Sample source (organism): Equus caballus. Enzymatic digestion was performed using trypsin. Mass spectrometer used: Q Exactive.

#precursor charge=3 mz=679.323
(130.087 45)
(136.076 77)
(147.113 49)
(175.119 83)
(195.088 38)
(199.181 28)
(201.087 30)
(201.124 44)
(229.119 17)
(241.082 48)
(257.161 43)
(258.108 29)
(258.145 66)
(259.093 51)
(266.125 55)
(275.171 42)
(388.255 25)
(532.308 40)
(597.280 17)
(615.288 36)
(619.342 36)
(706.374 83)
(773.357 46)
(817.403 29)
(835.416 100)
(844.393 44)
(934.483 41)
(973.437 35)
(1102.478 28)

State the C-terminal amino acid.
Lysine, K.

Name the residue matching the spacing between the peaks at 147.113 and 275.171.
Delta = 128.058; match: glutamine (Q) (residue mass 128.059).

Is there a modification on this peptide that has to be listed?
No modification to report.

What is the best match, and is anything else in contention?
GHAYSVTGAEEVESSGSLQK [confident, 99%]

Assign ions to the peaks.
m/z 147.113: y1
m/z 275.171: y2
m/z 388.255: y3
m/z 532.308: y5
m/z 619.342: y6
m/z 706.374: y7
m/z 835.416: y8
m/z 934.483: y9
m/z 195.088: b2
m/z 266.125: b3
m/z 615.288: b6
m/z 773.357: b8
m/z 844.393: b9
m/z 973.437: b10
m/z 1102.478: b11
m/z 130.087: y1-NH3
m/z 257.161: y2-H2O
m/z 258.145: y2-NH3
m/z 817.403: y8-H2O
m/z 597.280: b6-H2O
m/z 201.087: int. AE
m/z 201.124: int. VT
m/z 229.119: int. EV
m/z 241.082: int. EE-H2O
m/z 258.108: int. GAE
m/z 259.093: int. EE
m/z 136.076: imm(Y)

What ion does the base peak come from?
The ion y8 accounts for m/z 835.416: the last 8 residues (ESSGSLQK), charge 1+.